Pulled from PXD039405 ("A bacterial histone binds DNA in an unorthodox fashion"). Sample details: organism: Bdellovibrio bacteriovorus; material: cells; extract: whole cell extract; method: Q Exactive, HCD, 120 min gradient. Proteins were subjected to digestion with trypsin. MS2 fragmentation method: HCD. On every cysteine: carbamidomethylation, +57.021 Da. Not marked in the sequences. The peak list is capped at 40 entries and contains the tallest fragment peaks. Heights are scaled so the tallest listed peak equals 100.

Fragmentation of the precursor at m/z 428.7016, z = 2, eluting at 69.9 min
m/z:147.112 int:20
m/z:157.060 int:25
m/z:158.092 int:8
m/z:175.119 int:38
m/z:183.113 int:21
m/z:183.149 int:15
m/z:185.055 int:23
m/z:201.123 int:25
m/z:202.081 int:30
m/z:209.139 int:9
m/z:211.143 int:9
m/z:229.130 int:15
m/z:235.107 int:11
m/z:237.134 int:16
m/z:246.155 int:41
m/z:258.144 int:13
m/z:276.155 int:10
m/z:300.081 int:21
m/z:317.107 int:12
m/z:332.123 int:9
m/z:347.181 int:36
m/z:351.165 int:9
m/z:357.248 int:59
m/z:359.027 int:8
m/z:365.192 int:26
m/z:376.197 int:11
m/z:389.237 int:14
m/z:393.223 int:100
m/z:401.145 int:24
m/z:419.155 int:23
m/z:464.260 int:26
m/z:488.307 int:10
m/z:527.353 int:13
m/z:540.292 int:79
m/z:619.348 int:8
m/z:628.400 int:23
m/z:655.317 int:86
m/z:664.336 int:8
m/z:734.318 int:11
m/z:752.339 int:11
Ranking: {"SNDFFAR": 0.99}
Modifications: none
Explained intensity: 50%
Labelled peaks:
158.092	y1-NH3+
175.119	y1+
185.055	b2-NH3+
202.081	b2+
229.130	y2-NH3+
246.155	y2+
300.081	b3-NH3+
317.107	b3+
376.197	y3-NH3+
393.223	y3+
540.292	y4+
655.317	y5+
752.339	y6-NH3+